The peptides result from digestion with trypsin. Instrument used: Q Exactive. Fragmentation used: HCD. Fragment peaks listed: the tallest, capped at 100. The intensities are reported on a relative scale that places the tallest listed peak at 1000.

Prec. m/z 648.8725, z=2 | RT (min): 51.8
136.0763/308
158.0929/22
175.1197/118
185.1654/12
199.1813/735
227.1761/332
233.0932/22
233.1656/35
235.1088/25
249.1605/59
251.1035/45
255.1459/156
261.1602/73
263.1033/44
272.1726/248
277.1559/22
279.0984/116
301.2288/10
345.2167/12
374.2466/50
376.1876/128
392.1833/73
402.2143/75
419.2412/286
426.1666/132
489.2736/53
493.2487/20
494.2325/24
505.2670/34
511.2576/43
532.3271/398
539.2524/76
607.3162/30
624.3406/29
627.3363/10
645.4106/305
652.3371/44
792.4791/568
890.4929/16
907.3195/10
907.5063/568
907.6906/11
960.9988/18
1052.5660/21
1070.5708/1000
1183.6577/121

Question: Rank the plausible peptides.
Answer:
  LLYDFLLFPR 99%

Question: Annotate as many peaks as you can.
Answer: y1 (175.1197), y2 (272.1726), y3 (419.2412), y4 (532.3271), y5 (645.4106), y6 (792.4791), y7 (907.5063), y8 (1070.5708), y9 (1183.6577), b2 (227.1761), b4 (505.2670), b5 (652.3371), y1-NH3 (158.0929), y2-NH3 (255.1459), y3-NH3 (402.2143), y8-H2O (1052.5660), a2 (199.1813), a5 (624.3406), internal-FL-CO (233.1656), internal-DF-CO (235.1088), internal-LY-CO (249.1605), internal-YD-CO (251.1035), internal-FL (261.1602), internal-DF (263.1033), internal-LY (277.1559), internal-YD (279.0984), internal-FLL (374.2466), internal-DFL (376.1876), internal-LYD (392.1833), internal-YDF (426.1666), internal-DFLL (489.2736), internal-LYDF (539.2524), imm Y (136.0763)

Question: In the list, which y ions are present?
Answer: y1, y2, y3, y4, y5, y6, y7, y8 and y9.

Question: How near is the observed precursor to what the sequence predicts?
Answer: A theoretical m/z of 648.8712 puts the error at +2.0 ppm.

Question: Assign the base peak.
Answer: m/z: 1070.5708 | Ion: y8 | Description: the last 8 residues (YDFLLFPR), charge 1+